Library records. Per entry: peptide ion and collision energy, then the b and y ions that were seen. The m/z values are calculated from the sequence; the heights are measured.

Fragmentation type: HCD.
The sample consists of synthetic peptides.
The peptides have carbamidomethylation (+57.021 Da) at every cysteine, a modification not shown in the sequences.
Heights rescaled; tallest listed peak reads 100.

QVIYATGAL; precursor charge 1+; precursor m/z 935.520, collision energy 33
  132.102:4 [y1]
  203.139:9 [y2]
  228.134:100 [b2]
  260.160:5 [y3]
  341.218:75 [b3]
  361.208:13 [y4]
  432.245:4 [y5]
  504.282:16 [b4]
  575.319:8 [b5]
  595.309:4 [y6]
  676.366:2 [b6]
  733.388:3 [b7]
  804.425:2 [b8]

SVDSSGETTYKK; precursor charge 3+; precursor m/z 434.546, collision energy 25
  147.113:4 [y1]
  187.108:14 [b2]
  275.208:2 [y2]
  302.135:1 [b3]
  320.687:1 [y5^2+]
  413.719:2 [y7^2+]
  438.271:3 [y3]
  457.235:12 [y8^2+]
  500.751:21 [y9^2+]
  539.319:2 [y4]
  558.264:100 [y10^2+]
  607.799:2 [y11^2+]
  640.366:5 [y5]
  769.409:3 [y6]
  826.430:7 [y7]
  913.463:11 [y8]

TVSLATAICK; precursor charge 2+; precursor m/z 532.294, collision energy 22
  147.113:2 [y1]
  201.123:64 [b2]
  288.155:9 [b3]
  307.143:4 [y2]
  401.239:3 [b4]
  420.228:3 [y3]
  432.236:7 [y8^2+]
  472.277:3 [b5]
  481.771:2 [y9^2+]
  491.265:5 [y4]
  592.312:14 [y5]
  663.349:22 [y6]
  776.433:8 [y7]
  863.466:100 [y8]

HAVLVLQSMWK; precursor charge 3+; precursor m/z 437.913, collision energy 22
  147.113:9 [y1]
  209.103:3 [b2]
  260.666:2 [b5^2+]
  308.172:4 [b3]
  317.208:7 [b6^2+]
  333.192:11 [y2]
  340.165:3 [y5^2+]
  381.237:7 [b7^2+]
  396.707:13 [y6^2+]
  421.256:52 [b4]
  424.753:3 [b8^2+]
  464.233:10 [y3]
  520.324:100 [b5]
  551.265:50 [y4]
  583.313:3 [b10^2+]
  633.408:21 [b6]
  679.323:47 [y5]
  792.407:20 [y6]

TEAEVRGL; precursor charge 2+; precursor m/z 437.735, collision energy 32
  231.098:26 [b2]
  302.135:3 [b3]
  345.224:7 [y3]
  444.293:30 [y4]
  573.336:20 [y5]
  644.373:100 [y6]
  773.415:12 [y7]

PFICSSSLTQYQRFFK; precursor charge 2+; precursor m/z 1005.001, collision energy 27
  147.113:18 [y1]
  245.128:82 [b2]
  294.181:18 [y2]
  358.213:36 [b3]
  518.243:32 [b4]
  597.351:25 [y4]
  725.409:25 [y5]
  779.339:18 [b7]
  826.398:71 [y13^2+]
  858.414:54 [b14^2+]
  882.941:100 [y14^2+]
  888.473:36 [y6]
  892.423:18 [b8]
  931.948:57 [b15^2+]
  956.475:36 [y15^2+]
  1016.531:21 [y7]
  1117.579:50 [y8]
  1230.663:25 [y9]
  1317.695:25 [y10]
  1404.727:39 [y11]
  1491.759:75 [y12]
  1568.753:14 [b13]
  1651.790:64 [y13]

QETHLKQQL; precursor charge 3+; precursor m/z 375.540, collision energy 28
  132.102:100 [y1]
  258.108:12 [b2]
  305.153:32 [b5^2+]
  369.201:22 [b6^2+]
  383.732:27 [y6^2+]
  433.230:69 [b7^2+]
  434.256:14 [y7^2+]
  496.215:7 [b4]
  497.259:27 [b8^2+]
  498.777:8 [y8^2+]
  516.314:25 [y4]
  609.299:46 [b5]
  629.398:17 [y5]
  737.394:7 [b6]

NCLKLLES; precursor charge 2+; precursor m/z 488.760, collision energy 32
  106.050:100 [y1]
  235.092:15 [y2]
  275.081:88 [b2]
  348.177:5 [y3]
  388.165:44 [b3]
  461.261:6 [y4]
  516.260:9 [b4]
  589.356:32 [y5]
  629.344:47 [b5]
  702.440:47 [y6]
  742.428:31 [b6]
  862.470:9 [y7]

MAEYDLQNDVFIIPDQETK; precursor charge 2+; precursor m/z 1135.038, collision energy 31
  203.085:6 [b2]
  248.160:4 [y2]
  332.127:10 [b3]
  377.203:3 [y3]
  505.262:10 [y4]
  610.218:5 [b5]
  620.289:5 [y5]
  717.341:100 [y6]
  723.302:3 [b6]
  830.425:23 [y7]
  851.360:3 [b7]
  943.509:6 [y8]
  1080.430:2 [b9]
  1090.578:10 [y9]
  1179.499:1 [b10]
  1189.646:3 [y10]
  1304.673:2 [y11]
  1418.716:4 [y12]

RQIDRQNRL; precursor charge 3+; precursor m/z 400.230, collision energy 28
  285.167:33 [b2]
  335.193:33 [b5^2+]
  343.706:83 [y5^2+]
  398.251:17 [b3]
  402.246:17 [y3]
  456.244:17 [b7^2+]
  513.278:100 [b4]
  521.791:33 [y8^2+]
  530.305:33 [y4]

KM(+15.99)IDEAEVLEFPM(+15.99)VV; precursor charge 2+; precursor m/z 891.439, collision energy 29
  217.155:4 [y2]
  364.190:6 [y3]
  389.222:2 [b3]
  461.243:100 [y4]
  466.723:3 [b8^2+]
  504.249:2 [b4]
  523.265:4 [b9^2+]
  587.787:7 [b10^2+]
  608.311:21 [y5]
  633.291:3 [b5]
  661.321:3 [b11^2+]
  704.328:4 [b6]
  709.847:3 [b12^2+]
  783.365:2 [b13^2+]
  833.371:8 [b7]
  850.438:3 [y7]
  932.439:15 [b8]
  1045.523:12 [b9]
  1174.566:19 [b10]
  1321.634:26 [b11]